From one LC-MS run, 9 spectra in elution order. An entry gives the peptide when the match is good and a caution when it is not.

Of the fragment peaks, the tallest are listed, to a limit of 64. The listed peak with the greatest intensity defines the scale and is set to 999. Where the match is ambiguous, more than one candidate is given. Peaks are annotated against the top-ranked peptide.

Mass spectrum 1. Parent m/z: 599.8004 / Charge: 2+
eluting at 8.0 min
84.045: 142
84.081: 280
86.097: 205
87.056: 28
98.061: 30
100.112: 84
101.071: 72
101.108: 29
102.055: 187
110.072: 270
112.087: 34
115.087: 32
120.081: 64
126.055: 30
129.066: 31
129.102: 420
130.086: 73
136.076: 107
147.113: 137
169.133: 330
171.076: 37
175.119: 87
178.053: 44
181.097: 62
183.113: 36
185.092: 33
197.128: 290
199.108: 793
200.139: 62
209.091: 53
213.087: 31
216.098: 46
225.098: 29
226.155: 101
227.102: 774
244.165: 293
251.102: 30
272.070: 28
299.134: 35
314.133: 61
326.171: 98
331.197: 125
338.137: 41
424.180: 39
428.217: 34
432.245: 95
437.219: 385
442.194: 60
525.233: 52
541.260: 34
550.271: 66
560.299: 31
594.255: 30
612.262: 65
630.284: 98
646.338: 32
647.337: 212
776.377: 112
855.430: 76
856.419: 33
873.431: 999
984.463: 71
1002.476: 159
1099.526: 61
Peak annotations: 147.113 -> y1, 244.165 -> y2, 331.197 -> y3, 432.245 -> y4, 560.299 -> y5, 647.337 -> y6, 776.377 -> y7, 873.431 -> y8, 437.219 -> y8²⁺, 1002.476 -> y9, 1099.526 -> y10, 550.271 -> y10²⁺, 197.128 -> b2, 326.171 -> b3, 129.102 -> y1-H2O, 130.086 -> y1-NH3, 226.155 -> y2-H2O, 428.217 -> y8-H2O²⁺, 984.463 -> y9-H2O, 541.260 -> y10-H2O²⁺, 169.133 -> a2, 185.092 -> SP internal, 199.108 -> PE-CO internal, 209.091 -> PE-H2O internal, 216.098 -> SQ internal, 227.102 -> PE internal, 314.133 -> PES internal, 442.194 -> PESQ internal, 84.045 -> imm(E-H2O), 84.081 -> imm(K-NH3), 101.071 -> imm(Q), 101.108 -> imm(K), 102.055 -> imm(E)
Matches:
  VPEPESQTSPK (0.99)
Bond coverage: 10 of 10; Protein match: PAN2-PAN3 deadenylation complex catalytic subunit Pan2 (Pan2, Q8BGF7); Residues: 1180-1190; Measured neutral mass: 1197.586 Da

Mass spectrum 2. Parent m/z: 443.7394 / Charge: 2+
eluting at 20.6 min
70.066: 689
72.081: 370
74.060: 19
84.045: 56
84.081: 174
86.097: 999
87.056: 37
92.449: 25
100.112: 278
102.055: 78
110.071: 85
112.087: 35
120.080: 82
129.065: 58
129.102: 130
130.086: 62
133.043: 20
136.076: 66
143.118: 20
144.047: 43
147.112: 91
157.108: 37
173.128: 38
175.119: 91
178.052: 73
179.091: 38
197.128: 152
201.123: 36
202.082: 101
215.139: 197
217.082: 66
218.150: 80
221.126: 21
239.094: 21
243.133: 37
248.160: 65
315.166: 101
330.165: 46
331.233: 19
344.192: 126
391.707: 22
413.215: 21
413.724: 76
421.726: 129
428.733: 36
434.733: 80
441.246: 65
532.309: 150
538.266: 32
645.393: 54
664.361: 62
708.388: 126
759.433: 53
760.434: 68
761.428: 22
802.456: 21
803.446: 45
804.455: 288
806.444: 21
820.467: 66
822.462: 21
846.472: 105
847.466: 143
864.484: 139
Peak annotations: 175.119 -> y1, 315.166 -> b3, 157.108 -> y1-H2O, 413.215 -> y4-NH3, 434.733 -> p-H2O²⁺, 70.066 -> imm(P), 74.060 -> imm(T), 84.045 -> imm(E-H2O), 84.081 -> imm(K-NH3), 102.055 -> imm(E), 112.087 -> imm(R-NH3)
Matches:
  KEGAAGTPR (0.40)
Measured neutral mass: 885.464 Da

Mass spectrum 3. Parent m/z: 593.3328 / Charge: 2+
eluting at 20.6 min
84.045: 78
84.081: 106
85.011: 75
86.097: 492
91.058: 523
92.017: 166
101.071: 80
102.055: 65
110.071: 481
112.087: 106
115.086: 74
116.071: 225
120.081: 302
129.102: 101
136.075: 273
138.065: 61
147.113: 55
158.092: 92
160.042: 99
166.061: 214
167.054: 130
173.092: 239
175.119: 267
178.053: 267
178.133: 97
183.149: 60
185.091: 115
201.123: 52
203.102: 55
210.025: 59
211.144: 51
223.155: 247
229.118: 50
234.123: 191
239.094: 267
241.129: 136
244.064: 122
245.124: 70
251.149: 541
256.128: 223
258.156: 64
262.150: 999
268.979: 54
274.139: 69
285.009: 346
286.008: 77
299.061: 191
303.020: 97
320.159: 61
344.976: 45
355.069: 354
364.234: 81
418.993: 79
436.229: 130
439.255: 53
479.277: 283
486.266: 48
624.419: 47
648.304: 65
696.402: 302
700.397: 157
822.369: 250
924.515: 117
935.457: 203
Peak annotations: 175.119 -> y1, 262.150 -> y2, 700.397 -> y6, 479.277 -> y8²⁺, 229.118 -> b2, 486.266 -> b4, 696.402 -> b6, 924.515 -> b8, 158.092 -> y1-NH3, 245.124 -> y2-NH3, 201.123 -> a2, 439.255 -> PILD internal, 86.097 -> imm(L/I), 112.087 -> imm(R-NH3)
Matches:
  LDTRPILDSR (0.98)
Bond coverage: 5 of 9; Protein match: Cytoplasmic polyadenylation element-binding protein 1 (Cpeb1, P70166); Residues: 169-178; Measured neutral mass: 1184.651 Da
Likely interfering peptide: LHLSSPDNFR, 2+, precursor 593.31. Ions: 251.149 -> b2, 364.234 -> b3, 436.229 -> y3, 822.369 -> y7, 935.457 -> y8

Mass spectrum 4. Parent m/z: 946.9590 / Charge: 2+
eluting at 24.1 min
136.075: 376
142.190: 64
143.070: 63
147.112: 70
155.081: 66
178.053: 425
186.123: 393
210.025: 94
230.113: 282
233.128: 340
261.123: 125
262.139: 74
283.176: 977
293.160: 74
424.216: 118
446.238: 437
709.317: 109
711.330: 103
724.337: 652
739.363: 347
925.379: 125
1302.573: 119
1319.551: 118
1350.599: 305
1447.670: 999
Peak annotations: 147.112 -> y1, 262.139 -> y2, 709.317 -> y6, 925.379 -> y8, 1350.599 -> y12, 1447.670 -> y13, 724.337 -> y13²⁺, 261.123 -> b2, 446.238 -> b4, 233.128 -> a2, 155.081 -> PG internal, 186.123 -> GK internal, 230.113 -> TQ internal, 283.176 -> PGK internal, 424.216 -> PPTQ internal, 136.075 -> imm(Y)
Matches:
  YPGKPPTQVTDNGFEDK (0.90)
Bond coverage: 7 of 16; Protein match: UDP-N-acetylglucosamine transferase subunit ALG13 (Alg13, Q9D8C3); Residues: 313-329; Measured neutral mass: 1891.903 Da

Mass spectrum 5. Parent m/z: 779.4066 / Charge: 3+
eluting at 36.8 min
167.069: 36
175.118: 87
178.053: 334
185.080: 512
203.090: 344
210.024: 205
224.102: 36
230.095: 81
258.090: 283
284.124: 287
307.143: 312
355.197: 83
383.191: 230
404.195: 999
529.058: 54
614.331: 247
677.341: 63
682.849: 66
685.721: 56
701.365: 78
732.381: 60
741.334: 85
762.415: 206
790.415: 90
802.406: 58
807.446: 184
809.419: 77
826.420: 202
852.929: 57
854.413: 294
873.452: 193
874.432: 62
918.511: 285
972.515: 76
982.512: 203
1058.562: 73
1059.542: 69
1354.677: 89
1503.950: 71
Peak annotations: 307.143 -> y2, 404.195 -> y3, 614.331 -> y5, 701.365 -> y6, 802.406 -> y7, 873.452 -> y8, 972.515 -> y9, 1354.677 -> y13, 741.334 -> b7, 854.413 -> b8, 982.512 -> b9, 682.849 -> b13²⁺, 732.381 -> b14²⁺, 790.415 -> b8-CH4SO, 918.511 -> b9-CH4SO, 809.419 -> b16-H2O²⁺, 852.929 -> b17-H2O²⁺, 826.420 -> a8, 230.095 -> PC(+57.02)-CO internal, 258.090 -> PC(+57.02) internal, 284.124 -> PGE internal, 383.191 -> PGEV internal
Matches:
  M(+15.99)ERPGPGIKPGEVVATSPLPC(+57.02)K (0.85)
Bond coverage: 10 of 21; Protein match: Inositol-3-phosphate synthase 1 (Isyna1, Q9JHU9); Residues: 508-529; Measured neutral mass: 2335.198 Da

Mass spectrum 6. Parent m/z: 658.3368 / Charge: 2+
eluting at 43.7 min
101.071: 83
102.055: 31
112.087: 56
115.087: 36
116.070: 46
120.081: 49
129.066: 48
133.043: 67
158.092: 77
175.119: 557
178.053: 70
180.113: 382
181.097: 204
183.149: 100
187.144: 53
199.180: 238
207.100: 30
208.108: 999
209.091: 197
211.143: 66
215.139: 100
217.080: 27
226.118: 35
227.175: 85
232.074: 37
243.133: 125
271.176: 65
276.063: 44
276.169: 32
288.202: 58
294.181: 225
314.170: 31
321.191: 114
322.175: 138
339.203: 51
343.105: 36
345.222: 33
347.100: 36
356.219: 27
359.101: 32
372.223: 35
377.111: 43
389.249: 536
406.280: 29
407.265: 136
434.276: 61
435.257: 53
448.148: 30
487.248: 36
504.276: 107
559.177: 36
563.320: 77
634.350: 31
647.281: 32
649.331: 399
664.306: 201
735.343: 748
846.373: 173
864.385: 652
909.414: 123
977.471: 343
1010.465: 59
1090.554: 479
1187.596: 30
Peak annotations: 175.119 -> y1, 288.202 -> y2, 389.249 -> y3, 504.276 -> y4, 664.306 -> y5, 735.343 -> y6, 864.385 -> y7, 977.471 -> y8, 1090.554 -> y9, 1187.596 -> y10, 226.118 -> b2, 339.203 -> b3, 158.092 -> y1-NH3, 271.176 -> y2-NH3, 372.223 -> y3-NH3, 487.248 -> y4-NH3, 647.281 -> y5-NH3, 846.373 -> y7-H2O, 208.108 -> b2-H2O, 209.091 -> b2-NH3, 321.191 -> b3-H2O, 322.175 -> b3-NH3, 434.276 -> b4-H2O, 435.257 -> b4-NH3, 563.320 -> b5-H2O, 634.350 -> b6-H2O, 909.414 -> b8-H2O, 1010.465 -> b9-H2O, 101.071 -> a1, 649.331 -> p-H2O²⁺, 183.149 -> PL-CO internal, 187.144 -> TL-CO internal, 199.180 -> LL-CO internal, 211.143 -> PL internal, 215.139 -> TL internal, 217.080 -> DT internal, 227.175 -> LL internal, 232.074 -> AC(+57.02) internal, 243.133 -> LE internal, 276.063 -> C(+57.02)D internal, 314.170 -> LEA internal, 347.100 -> AC(+57.02)D internal, 356.219 -> LLE internal, 359.101 -> C(+57.02)DT-H2O internal, 377.111 -> C(+57.02)DT internal, 448.148 -> AC(+57.02)DT internal, 102.055 -> imm(E), 112.087 -> imm(R-NH3), 133.043 -> imm(C(cam))
Matches:
  QPLLEAC(+57.02)DTLR (0.99)
Bond coverage: 10 of 10; Protein match: Probable cysteine--tRNA ligase, mitochondrial (Cars2, Q8BYM8); Residues: 505-515; Measured neutral mass: 1314.659 Da

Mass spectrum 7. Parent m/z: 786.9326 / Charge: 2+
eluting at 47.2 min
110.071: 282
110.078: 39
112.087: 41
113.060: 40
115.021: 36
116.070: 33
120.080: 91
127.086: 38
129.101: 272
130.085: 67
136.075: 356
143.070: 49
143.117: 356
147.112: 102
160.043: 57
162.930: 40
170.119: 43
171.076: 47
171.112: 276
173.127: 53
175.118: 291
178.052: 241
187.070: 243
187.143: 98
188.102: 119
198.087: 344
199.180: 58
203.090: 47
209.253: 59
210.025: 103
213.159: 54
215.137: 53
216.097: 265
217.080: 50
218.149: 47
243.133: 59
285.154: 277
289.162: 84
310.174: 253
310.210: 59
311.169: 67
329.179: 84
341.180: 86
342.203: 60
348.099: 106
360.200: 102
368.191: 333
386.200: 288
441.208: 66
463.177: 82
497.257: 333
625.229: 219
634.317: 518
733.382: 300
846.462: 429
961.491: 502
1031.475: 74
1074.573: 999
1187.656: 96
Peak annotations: 175.118 -> y1, 289.162 -> y2, 360.200 -> y3, 497.257 -> y4, 634.317 -> y5, 733.382 -> y6, 846.462 -> y7, 961.491 -> y8, 1074.573 -> y9, 1187.656 -> y10, 171.112 -> b2, 285.154 -> b3, 386.200 -> b4, 368.191 -> b4-H2O, 143.117 -> a2, 187.143 -> TI-CO internal, 188.102 -> NT-CO internal, 198.087 -> NT-H2O internal, 213.159 -> LV internal, 215.137 -> TI internal, 216.097 -> NT internal, 311.169 -> NTI-H2O internal, 329.179 -> NTI internal, 342.203 -> ILD internal, 110.071 -> imm(H), 112.087 -> imm(R-NH3)
Matches:
  AVNTILDLVHHANR (0.99)
Bond coverage: 12 of 13; Protein match: Probable cysteine--tRNA ligase, mitochondrial (Cars2, Q8BYM8); Residues: 404-417; Measured neutral mass: 1571.851 Da

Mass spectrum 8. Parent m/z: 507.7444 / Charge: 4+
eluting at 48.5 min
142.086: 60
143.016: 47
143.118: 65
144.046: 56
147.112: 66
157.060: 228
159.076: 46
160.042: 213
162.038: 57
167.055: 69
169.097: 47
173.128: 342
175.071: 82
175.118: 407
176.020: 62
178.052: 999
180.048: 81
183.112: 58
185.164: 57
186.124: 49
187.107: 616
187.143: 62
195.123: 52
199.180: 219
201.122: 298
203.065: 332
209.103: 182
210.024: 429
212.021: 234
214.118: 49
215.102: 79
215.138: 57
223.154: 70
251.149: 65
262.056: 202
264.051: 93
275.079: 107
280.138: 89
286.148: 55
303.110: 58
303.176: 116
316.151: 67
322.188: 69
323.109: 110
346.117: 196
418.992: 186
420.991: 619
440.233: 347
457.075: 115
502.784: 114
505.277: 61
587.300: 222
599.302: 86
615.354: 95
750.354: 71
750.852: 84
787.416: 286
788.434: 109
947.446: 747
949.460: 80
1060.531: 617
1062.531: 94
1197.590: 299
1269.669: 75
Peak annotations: 175.118 -> y1, 303.176 -> y2, 440.233 -> y3, 587.300 -> y4, 787.416 -> y6, 947.446 -> y7, 1060.531 -> y8, 1197.590 -> y9, 599.302 -> y9²⁺, 750.354 -> y12²⁺, 201.122 -> b2, 316.151 -> b3, 286.148 -> y2-NH3, 183.112 -> b2-H2O, 173.128 -> a2, 280.138 -> AAH internal, 303.110 -> C(+57.02)AA internal, 322.188 -> AHL internal, 346.117 -> NC(+57.02)A internal, 750.852 -> y12²⁺+i
Matches:
  LSDVNC(+57.02)AAHLC(+57.02)SLFHQR (0.99)
Bond coverage: 11 of 16; Protein match: Regulator of nonsense transcripts 2 (Upf2, A2AT37); Residues: 215-231; Measured neutral mass: 2026.948 Da

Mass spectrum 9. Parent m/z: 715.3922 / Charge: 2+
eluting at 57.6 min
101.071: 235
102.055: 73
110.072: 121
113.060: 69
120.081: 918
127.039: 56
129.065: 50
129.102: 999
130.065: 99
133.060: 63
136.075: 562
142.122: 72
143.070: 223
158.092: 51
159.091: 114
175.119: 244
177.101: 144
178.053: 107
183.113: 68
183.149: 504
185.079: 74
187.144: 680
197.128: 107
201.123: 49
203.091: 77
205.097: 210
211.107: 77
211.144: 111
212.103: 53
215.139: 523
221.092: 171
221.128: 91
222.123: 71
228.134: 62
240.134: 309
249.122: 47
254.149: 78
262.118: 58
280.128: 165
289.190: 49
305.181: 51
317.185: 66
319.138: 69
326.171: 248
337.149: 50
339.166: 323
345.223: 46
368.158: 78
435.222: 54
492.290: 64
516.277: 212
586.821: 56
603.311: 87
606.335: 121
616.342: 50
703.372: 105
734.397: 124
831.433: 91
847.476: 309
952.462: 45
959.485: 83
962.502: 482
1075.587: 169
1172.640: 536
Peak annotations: 175.119 -> y1, 345.223 -> y3, 492.290 -> y4, 606.335 -> y5, 734.397 -> y6, 847.476 -> y7, 962.502 -> y8, 1075.587 -> y9, 1172.640 -> y10, 586.821 -> y10²⁺, 158.092 -> y1-NH3, 240.134 -> b2-H2O, 102.055 -> a1, 319.138 -> NFG internal, 326.171 -> PID internal, 101.071 -> imm(Q), 120.081 -> imm(F)
Matches:
  EKPIDLQNFGLR (0.99)
Bond coverage: 9 of 11; Protein match: SWI/SNF complex subunit SMARCC1 (Smarcc1, P97496); Residues: 590-601; Measured neutral mass: 1428.770 Da

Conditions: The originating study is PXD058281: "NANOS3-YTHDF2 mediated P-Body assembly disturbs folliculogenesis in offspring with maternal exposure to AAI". Sampled organism(s): Mus musculus. Conditions of this sample: extract: DDX6 immunoprecipitation. Digest: trypsin. Instrument: Q Exactive HF; fragmentation: HCD.